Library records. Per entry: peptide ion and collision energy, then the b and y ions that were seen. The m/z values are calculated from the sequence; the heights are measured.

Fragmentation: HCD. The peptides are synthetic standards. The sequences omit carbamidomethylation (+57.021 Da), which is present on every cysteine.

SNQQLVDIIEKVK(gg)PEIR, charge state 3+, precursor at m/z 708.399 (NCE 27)
175.119|0.07 "y_1"
202.082|0.21 "b_2"
257.653|0.01 "y_4++"
288.203|0.13 "y_2"
330.141|0.19 "b_3"
378.722|0.01 "y_5++"
428.256|0.02 "y_6++"
458.199|0.15 "b_4"
492.303|0.07 "y_7++"
514.298|0.30 "y_4"
556.825|0.07 "y_8++"
571.283|0.10 "b_5"
613.367|0.15 "y_9++"
669.909|0.20 "y_10++"
727.422|0.67 "y_11++"
756.436|0.17 "y_5"
776.956|0.93 "y_12++"
805.449|0.04 "b_13++"
833.499|1.00 "y_13++"
855.505|0.10 "y_6"
897.528|0.73 "y_14++"
961.557|0.32 "y_15++"
983.600|0.06 "y_7"
1112.642|0.07 "y_8"
1225.726|0.04 "y_9"

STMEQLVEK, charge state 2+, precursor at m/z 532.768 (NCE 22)
147.113|0.42 "y_1"
276.155|0.58 "y_2"
320.127|0.16 "b_3"
375.224|0.34 "y_3"
449.170|0.14 "b_4"
488.308|0.22 "y_4"
577.229|0.10 "b_5"
616.366|0.31 "y_5"
690.313|0.28 "b_6"
745.409|1.00 "y_6"
789.381|0.28 "b_7"
918.424|0.24 "b_8"

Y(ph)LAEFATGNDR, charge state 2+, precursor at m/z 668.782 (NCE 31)
175.119|0.17 "y_1"
290.146|0.03 "y_2"
357.121|0.71 "b_2"
390.685|0.01 "y_7++"
404.189|0.03 "y_3"
428.158|0.26 "b_3"
461.210|0.25 "y_4"
557.201|0.09 "b_4"
562.258|0.46 "y_5"
633.295|0.67 "y_6"
704.269|0.02 "b_5"
780.363|1.00 "y_7"
909.406|0.54 "y_8"
980.443|0.76 "y_9"

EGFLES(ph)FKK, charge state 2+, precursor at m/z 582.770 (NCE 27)
147.113|1.00 "y_1"
187.071|0.46 "b_2"
275.208|0.38 "y_2"
295.141|0.45 "y_4++"
334.140|0.70 "b_3"
416.204|0.27 "y_6++"
422.276|0.82 "y_3"
489.738|0.32 "y_7++"
589.275|0.62 "y_4"
718.317|0.57 "y_5"
831.401|0.85 "y_6"
978.470|0.20 "y_7"
1035.491|0.29 "y_8"

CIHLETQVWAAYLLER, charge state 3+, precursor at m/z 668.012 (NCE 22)
304.162|0.15 "y_2"
347.200|0.10 "y_5++"
417.246|0.15 "y_3"
441.711|0.12 "b_7++"
491.245|0.37 "b_8++"
511.277|0.17 "y_8++"
530.330|0.16 "y_4"
560.811|0.17 "y_9++"
584.284|0.57 "b_9++"
619.803|0.77 "b_10++"
655.322|0.72 "b_11++"
693.393|0.73 "y_5"
736.853|0.12 "b_12++"
764.430|1.00 "y_6"
793.395|0.14 "b_13++"
835.467|0.92 "y_7"
882.414|0.49 "b_7"
981.482|0.83 "b_8"
1021.547|0.48 "y_8"

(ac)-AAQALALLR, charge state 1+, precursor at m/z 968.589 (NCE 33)
175.119|0.61 "y_1"
288.203|0.09 "y_2"
313.151|0.17 "b_3"
384.188|0.75 "b_4"
472.324|0.07 "y_4"
497.272|0.70 "b_5"
568.309|1.00 "b_6"
585.408|0.03 "y_5"
656.445|0.04 "y_6"
681.393|0.35 "b_7"
794.477|0.07 "b_8"

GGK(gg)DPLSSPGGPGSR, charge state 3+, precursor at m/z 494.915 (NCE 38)
115.050|0.07 "b_2"
175.119|0.23 "y_1"
208.616|0.04 "y_4++"
237.127|0.03 "y_5++"
262.151|0.03 "y_2"
314.164|0.51 "y_7++"
319.172|0.10 "y_3"
357.188|0.10 "b_3"
416.225|0.15 "y_4"
472.215|0.16 "b_4"
473.247|0.27 "y_5"
530.268|1.00 "y_6"
569.268|0.05 "b_5"
627.321|0.87 "y_7"
682.352|0.07 "b_6"
714.353|0.17 "y_8"
769.384|0.04 "b_7"
801.385|0.28 "y_9"
856.416|0.04 "b_8"

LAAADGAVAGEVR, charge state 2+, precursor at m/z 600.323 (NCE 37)
175.119|0.18 "y_1"
185.128|1.00 "b_2"
256.166|0.50 "b_3"
274.187|0.36 "y_2"
327.203|0.04 "b_4"
403.230|0.02 "y_3"
442.230|0.02 "b_5"
460.251|0.25 "y_4"
499.251|0.03 "b_6"
531.289|0.62 "y_5"
570.288|0.02 "b_7"
630.357|0.52 "y_6"
701.394|0.21 "y_7"
758.416|1.00 "y_8"
873.442|0.78 "y_9"
926.458|0.03 "b_11"
944.480|0.48 "y_10"
1015.517|0.51 "y_11"
1086.554|0.14 "y_12"